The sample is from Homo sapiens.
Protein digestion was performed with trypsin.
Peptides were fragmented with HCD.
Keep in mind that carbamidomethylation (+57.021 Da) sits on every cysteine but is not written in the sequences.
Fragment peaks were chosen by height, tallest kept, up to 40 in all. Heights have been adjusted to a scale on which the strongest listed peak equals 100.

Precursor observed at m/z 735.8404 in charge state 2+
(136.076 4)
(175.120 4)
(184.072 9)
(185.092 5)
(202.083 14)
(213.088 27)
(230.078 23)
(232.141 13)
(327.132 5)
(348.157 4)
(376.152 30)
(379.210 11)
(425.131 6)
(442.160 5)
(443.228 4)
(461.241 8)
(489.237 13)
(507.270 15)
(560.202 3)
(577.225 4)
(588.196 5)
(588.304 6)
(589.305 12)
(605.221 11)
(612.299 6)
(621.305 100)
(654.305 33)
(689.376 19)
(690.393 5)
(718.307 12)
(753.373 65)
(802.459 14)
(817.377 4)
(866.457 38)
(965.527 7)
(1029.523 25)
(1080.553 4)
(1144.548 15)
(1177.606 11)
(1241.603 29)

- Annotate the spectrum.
  y1: 175.120
y2: 232.141
y3: 379.210
y4: 507.270
y5: 654.305
y6: 753.373
y7: 866.457
y8: 1029.523
y9: 1144.548
y10: 1241.603
y10(2+): 621.305
b2: 230.078
b3: 327.132
b4: 442.160
b5: 605.221
b6: 718.307
b7: 817.377
y6-CH4SO: 689.376
y7-CH4SO: 802.459
y8-CH4SO: 965.527
y9-CH4SO: 1080.553
y10-CH4SO: 1177.606
y10-CH4SO(2+): 589.305
y10-H2O(2+): 612.299
b4-NH3: 425.131
b5-NH3: 588.196
a2: 202.083
a5: 577.225
internal-DP-CO: 185.092
internal-DP: 213.088
internal-PDY: 376.152
internal-PDYI: 489.237
internal-PDYIV: 588.304
Imm-Y: 136.076

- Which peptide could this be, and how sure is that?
  NDPDYIVM[+15.9949]QFGR
Confidence: 0.99

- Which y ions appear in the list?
  y1, y2, y3, y4, y5, y6, y7, y8, y9 and y10.

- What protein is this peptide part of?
  Tubby-related protein 3 (TULP3, O75386), residues 397 to 408; number of other genes with the same peptide: 1.

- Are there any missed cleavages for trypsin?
  Zero.